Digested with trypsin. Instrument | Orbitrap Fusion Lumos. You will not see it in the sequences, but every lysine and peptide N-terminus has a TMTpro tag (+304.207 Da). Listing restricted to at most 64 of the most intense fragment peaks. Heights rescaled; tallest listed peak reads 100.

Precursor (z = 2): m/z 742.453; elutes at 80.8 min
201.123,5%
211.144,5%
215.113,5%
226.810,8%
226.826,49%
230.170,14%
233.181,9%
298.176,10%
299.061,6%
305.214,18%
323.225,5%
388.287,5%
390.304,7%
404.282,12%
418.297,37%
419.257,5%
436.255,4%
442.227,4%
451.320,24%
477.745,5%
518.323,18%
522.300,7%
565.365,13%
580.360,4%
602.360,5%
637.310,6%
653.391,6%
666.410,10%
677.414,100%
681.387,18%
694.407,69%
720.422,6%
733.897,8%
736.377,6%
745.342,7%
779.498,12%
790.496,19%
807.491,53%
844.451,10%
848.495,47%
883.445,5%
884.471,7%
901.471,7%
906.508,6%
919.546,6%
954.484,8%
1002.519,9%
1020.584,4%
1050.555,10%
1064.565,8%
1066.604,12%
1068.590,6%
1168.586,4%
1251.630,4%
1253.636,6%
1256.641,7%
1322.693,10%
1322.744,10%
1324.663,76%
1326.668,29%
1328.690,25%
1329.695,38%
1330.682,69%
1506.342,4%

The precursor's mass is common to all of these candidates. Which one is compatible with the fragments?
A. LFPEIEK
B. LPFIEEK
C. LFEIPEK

C
b and y ion matches: 6 for A, 4 for B and 10 for C.

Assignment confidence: 99%
Peak assignments: 305.214 -> cleaved tag, 390.304 -> a1, 418.297 -> b1, 451.320 -> y1, 565.365 -> b2, 580.360 -> y2, 666.410 -> a3, 677.414 -> y3, 694.407 -> b3, 779.498 -> a4, 790.496 -> y4, 807.491 -> b4, 919.546 -> y5, 1066.604 -> y6